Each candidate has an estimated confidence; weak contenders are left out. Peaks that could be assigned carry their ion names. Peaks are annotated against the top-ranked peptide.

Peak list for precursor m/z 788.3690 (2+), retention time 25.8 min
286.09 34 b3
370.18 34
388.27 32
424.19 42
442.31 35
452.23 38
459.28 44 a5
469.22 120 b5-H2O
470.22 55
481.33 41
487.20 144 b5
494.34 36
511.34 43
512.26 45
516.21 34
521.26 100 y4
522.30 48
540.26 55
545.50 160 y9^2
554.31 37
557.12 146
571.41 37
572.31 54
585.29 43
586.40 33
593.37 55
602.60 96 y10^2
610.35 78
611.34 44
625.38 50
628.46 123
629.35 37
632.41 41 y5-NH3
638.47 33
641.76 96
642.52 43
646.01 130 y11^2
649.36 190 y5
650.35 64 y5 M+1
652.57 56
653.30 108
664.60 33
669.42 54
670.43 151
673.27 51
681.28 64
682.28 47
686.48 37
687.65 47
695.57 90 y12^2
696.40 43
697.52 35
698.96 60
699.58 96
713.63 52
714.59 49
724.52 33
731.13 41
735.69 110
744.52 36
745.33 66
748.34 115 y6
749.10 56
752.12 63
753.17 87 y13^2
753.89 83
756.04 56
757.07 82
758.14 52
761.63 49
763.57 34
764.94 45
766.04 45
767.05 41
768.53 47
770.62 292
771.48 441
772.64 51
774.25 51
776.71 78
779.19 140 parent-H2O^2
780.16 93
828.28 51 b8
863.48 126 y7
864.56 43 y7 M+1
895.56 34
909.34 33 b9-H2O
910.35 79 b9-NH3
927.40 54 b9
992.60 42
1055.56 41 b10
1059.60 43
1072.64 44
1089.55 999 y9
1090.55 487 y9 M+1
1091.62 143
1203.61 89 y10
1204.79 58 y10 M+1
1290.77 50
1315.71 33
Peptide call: ADVSNPEDVQNM[+15.9949]IK
Posterior probability: 99%
Formula: C64H106N18O26S | Error: -0.8 ppm | Share of listed intensity explained: 43% | Cleavages seen: 9 of 13 | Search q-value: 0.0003 | Source protein: 3-oxoacyl-[acyl-carrier-protein] reductase FabG (fabG, P51831) | Position in protein: 61-74 | Taxon: Bacillus subtilis | Measured neutral mass: 1574.723 Da | Stretches of unproven order: P6-E7, N11-K14

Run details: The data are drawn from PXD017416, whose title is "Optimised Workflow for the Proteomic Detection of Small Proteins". The sample was sourced from Bacillus subtilis subsp. subtilis str. 168. Protease used: trypsin. Precursors were fragmented using CID. Fragment m/z values are accurate only to about 0.5.